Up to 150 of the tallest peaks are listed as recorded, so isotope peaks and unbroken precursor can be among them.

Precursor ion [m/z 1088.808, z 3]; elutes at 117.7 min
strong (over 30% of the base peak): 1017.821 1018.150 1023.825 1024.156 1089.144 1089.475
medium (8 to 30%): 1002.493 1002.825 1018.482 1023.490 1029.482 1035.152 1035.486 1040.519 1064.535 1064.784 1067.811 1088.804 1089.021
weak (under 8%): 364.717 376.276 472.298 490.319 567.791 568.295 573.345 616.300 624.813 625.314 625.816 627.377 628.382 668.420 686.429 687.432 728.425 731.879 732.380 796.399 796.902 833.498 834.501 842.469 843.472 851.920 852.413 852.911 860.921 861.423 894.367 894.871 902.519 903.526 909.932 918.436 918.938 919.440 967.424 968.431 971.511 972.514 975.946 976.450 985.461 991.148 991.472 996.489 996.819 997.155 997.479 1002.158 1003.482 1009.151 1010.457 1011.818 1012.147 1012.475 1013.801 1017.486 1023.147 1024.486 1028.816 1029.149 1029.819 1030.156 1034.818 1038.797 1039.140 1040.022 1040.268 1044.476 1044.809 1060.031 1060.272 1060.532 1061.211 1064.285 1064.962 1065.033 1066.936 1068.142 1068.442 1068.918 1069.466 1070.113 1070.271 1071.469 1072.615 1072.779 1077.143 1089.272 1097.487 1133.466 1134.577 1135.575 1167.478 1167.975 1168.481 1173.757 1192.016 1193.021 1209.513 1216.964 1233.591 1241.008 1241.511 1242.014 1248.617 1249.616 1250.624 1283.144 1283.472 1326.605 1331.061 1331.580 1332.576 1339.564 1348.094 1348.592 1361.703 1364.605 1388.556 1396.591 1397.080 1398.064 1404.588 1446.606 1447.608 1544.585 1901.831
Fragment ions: 376.276 [y1 +K(tmt)], 490.319 [y2 +N], 627.377 [y3 +H], 728.425 [y4 +T], 364.717 [y4++], 842.469 [y5 +N], 971.511 [y6 +E], 1134.577 [y7 +Y], 567.791 [y7++], 1248.617 [y8 +N], 624.813 [y8++], 1361.703 [y9 +I], 731.879 [y10++ +T], 796.399 [y11++ +E], 860.921 [y12++ +E], 918.436 [y13++ +D], 975.946 [y14++ +D], 472.298 [b2 +(tmt)-IE], 573.345 [b3 +T], 686.429 [b4 +I], 833.498 [b5 +F], 1544.585 [b10], 616.300 [y8-NH3++], 851.920 [y12-H2O++], 852.413 [y12-NH3++], 1010.457 [y15-H3PO4++], 1167.478 [y17-H3PO4++], 1241.008 [y18-H3PO4++], 1388.556 [y20-NH3++], 668.420 [b4-H2O], 902.519 [b6-H3PO4], 1331.580 [b9-H3PO4], 1446.606 [b10-H3PO4], 1088.804 [precursor+++], 568.295 [y7++ M+1], 625.314 [y8++ M+1], 625.816 [y8++ M+2], 628.382 [y3 M+1], 687.432 [b4 M+1], 732.380 [y10++ M+1], 796.902 [y11++ M+1], 834.501 [b5 M+1], 843.472 [y5 M+1], 852.911 [y12-NH3++ M+1], 861.423 [y12++ M+1], 903.526 [b6-H3PO4 M+1], 918.938 [y13++ M+1], 919.440 [y13++ M+2], 972.514 [y6 M+1], 976.450 [y14++ M+1], 1135.575 [y7 M+1], 1167.975 [y17-H3PO4++ M+1], 1168.481 [y17-H3PO4++ M+2], 1241.511 [y18-H3PO4++ M+1], 1242.014 [y18-H3PO4++ M+2], 1249.616 [y8 M+1], 1250.624 [y8 M+2], 1332.576 [b9-H3PO4 M+1], 1447.608 [b10-H3PO4 M+1]
Top hit: (tmt)-IETIFS(ph)M(ox)S(ph)DDEETINYENTHNK(tmt) (99%)
Mods: a TMT 6/10/11-plex tag on the N-terminus, phosphorylation on S6, oxidation on M7, phosphorylation on S8 and a TMT 6/10/11-plex tag on K22 | Molecular formula: C127[13C]8H210N30[15N]2O55P2S | Calculated monoisotopic mass: 3263.4024 Da | Cleavages seen: 18 of 21 | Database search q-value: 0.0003 | From protein: Nuclear speckle splicing regulatory protein 1 N-terminal domain-containing protein (PF3D7_1365000, A0A5K1K8X0) | Observed mass: 3263.402 Da | Order not shown by the fragments: I1-E2, S6-S8

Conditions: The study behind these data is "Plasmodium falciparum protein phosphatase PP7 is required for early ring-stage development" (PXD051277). The analysed material came from Plasmodium falciparum 3D7. The sample: strain: 3D7 DiCre PP7-HA:loxP; material: schizonts (saponin-lysed parasite pellet); medium: RPMI 1640 with Albumax II in human erythrocytes; extract: SMOAC phosphopeptide enrichment, basic reversed-phase fractionation; tmt channels: vehicle (DMSO) vs rapamycin-induced PP7 disruption, 5 each; fraction: fraction 4. Digestion was done with trypsin. The peptide ions were fragmented by CID; the mass spectrometer was Orbitrap Eclipse.